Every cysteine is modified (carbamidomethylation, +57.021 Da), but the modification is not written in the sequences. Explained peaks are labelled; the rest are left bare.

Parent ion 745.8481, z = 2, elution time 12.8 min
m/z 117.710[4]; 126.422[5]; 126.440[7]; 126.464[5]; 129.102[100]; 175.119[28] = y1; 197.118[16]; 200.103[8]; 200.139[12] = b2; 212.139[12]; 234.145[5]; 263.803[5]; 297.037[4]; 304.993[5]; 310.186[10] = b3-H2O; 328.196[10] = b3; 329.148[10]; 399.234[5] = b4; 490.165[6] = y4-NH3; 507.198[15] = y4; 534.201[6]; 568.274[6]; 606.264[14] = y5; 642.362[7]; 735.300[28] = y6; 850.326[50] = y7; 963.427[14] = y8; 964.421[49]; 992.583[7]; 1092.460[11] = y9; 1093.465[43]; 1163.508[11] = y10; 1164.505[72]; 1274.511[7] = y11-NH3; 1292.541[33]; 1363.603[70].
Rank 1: KAQAEIDEVCGDR
ID confidence: confident, 99%
Mods: only the fixed ones; Molecular formula: C59H99N19O24S; Calculated mass: 1489.6831 Da; Precursor error: -1.0 ppm; Bond coverage: 9 of 12; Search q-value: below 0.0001; From protein: Cytochrome P450 (SMACR_07502, A0A8S8ZDS4); Protein's organism: Sordaria macrospora; Observed mass: 1489.682 Da; Residues the ladder does not order: K1-A2, C10-D12

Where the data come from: Species: Sordaria macrospora. Conditions of this sample: strain: R19027 (wild type); genotype: wild type; genome: PRJNA391581; material: mycelium; time: 7 days; medium: BMM liquid medium; method: trypsin digestion, pH 8. Proteins were digested with trypsin.